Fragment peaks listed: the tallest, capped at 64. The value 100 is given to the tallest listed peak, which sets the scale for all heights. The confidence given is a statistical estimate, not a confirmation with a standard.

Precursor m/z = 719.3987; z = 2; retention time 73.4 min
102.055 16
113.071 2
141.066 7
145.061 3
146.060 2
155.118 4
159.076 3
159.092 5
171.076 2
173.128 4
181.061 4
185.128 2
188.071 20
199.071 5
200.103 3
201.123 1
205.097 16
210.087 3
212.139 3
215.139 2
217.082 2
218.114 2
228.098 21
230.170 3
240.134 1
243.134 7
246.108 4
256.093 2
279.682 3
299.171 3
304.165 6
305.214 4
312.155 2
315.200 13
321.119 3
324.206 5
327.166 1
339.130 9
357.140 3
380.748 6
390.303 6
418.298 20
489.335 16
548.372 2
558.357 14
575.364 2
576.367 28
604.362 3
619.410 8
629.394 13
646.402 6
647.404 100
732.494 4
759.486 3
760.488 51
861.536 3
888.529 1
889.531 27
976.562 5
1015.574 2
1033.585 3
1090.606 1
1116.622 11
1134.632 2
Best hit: [TMTpro]-LASALESGTVW - confident
Modified residues: a TMTpro tag on the N-terminus
Chemical formula: C59[13C]7H105N13[15N]2O20
Precursor error: -0.5 ppm
Bonds covered: 10 of 10
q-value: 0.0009
Protein's organism: Homo sapiens
Neutral mass: 1436.783 Da
Peptide ends: one end was not made by the enzyme
Residues the ladder does not order: none
Peak assignments: Imm-E 102.06 | internal-AS-18 141.07 | internal-SG 145.06 | internal-AS 159.08 | Imm-W 159.09 | internal-TV-28 173.13 | internal-AL 185.13 | internal-ES-18 199.07 | internal-TV 201.12 | y1 205.10 | internal-LE-28 215.14 | internal-ES 217.08 | internal-SGT-18 228.10 | internal-LE 243.13 | internal-SGT 246.11 | y2 304.17 | cleaved tag 305.21 | a1 390.30 | b1 418.30 | b2 489.34 | a3 548.37 | b3-18 558.36 | b3 576.37 | a4 619.41 | b4-18 629.39 | b4 647.40 | a5 732.49 | b5 760.49 | a6 861.54 | b6 889.53 | b7 976.56 | b8-18 1015.57 | b8 1033.59 | b9-18 1116.62 | b9 1134.63

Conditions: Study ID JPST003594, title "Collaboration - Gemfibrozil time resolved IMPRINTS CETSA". Species sampled: Homo sapiens. Experimental condition: strain: PC3; fraction: 12. Digestion enzyme: trypsin. Spectra were acquired by HCD fragmentation; the instrument was Q Exactive.